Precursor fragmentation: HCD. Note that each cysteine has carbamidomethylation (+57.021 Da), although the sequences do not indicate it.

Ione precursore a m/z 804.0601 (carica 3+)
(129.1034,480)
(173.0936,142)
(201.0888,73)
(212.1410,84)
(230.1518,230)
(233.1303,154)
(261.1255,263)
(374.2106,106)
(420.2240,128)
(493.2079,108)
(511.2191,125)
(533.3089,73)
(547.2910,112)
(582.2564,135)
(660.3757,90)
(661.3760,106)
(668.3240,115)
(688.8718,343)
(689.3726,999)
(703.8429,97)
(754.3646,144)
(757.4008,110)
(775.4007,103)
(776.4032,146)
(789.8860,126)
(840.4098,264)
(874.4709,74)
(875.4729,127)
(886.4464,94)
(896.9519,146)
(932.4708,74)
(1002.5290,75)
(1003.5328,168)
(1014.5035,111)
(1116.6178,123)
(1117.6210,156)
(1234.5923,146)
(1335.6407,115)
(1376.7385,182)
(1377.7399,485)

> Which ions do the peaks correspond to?
173.0936 a(2); 201.0888 b(2); 420.2240 y(4); 533.3089 y(5); 668.3240 y(12)^2; 703.8429 y(13)^2; 754.3646 y(14)^2; 757.4008 y(7); 789.8860 y(15)^2; 840.4098 y(16)^2; 886.4464 y(8); 896.9519 y(17)^2; 932.4708 y(18)^2; 1014.5035 y(9); 1234.5923 y(11); 1335.6407 y(12)

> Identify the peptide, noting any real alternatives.
  EASGTTAITATATGYQESHLSSAR	firm

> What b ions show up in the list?
b2.

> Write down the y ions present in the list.
y4, y5, y7, y8, y9, y11, y12, y13, y14, y15, y16, y17 and y18.

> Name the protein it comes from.
Nuclear pore membrane glycoprotein 210 (NUP210, Q8TEM1), residues 849 to 872.